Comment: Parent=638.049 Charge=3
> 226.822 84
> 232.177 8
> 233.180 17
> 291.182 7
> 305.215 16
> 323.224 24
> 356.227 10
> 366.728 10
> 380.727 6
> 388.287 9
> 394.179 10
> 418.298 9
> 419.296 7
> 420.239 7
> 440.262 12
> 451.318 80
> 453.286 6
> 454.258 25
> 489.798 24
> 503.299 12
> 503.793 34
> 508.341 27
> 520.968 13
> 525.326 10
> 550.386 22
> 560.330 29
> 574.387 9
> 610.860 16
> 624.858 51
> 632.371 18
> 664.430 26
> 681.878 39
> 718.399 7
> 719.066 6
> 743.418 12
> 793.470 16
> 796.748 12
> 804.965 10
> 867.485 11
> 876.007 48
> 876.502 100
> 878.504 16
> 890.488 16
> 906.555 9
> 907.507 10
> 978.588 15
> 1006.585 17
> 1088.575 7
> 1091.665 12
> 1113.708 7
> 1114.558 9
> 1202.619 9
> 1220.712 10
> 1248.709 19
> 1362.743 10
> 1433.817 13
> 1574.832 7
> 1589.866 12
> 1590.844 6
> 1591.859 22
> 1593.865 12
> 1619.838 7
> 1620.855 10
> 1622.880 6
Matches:
1. [TMTpro]-RPAMFVLENVK[TMTpro] [firm]
Mods: a TMTpro tag on the N-terminus and a TMTpro tag on K11
Chemical formula: C75[13C]14H148N18[15N]4O21S
Explained intensity: 42%
Bond coverage: 7 of 10
Stretches of unproven order: R1-M4
Peak assignments:
y1: 451.318
y2: 550.386
y3: 664.430
y4: 793.470
y5: 906.555
b4²⁺: 380.727
b5: 907.507
b5²⁺: 454.258
b6: 1006.585
b6²⁺: 503.793
b7²⁺: 560.330
b8: 1248.709
b8²⁺: 624.858
b9: 1362.743
b9²⁺: 681.878
y10-H2O: 1433.817
b4-NH3: 743.418
b5-NH3: 890.488
a6: 978.588
a8: 1220.712
p-NH3³⁺: 632.371
tag ion: 305.215

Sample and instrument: The sample was digested using trypsin. Instrument used: Orbitrap Fusion Lumos.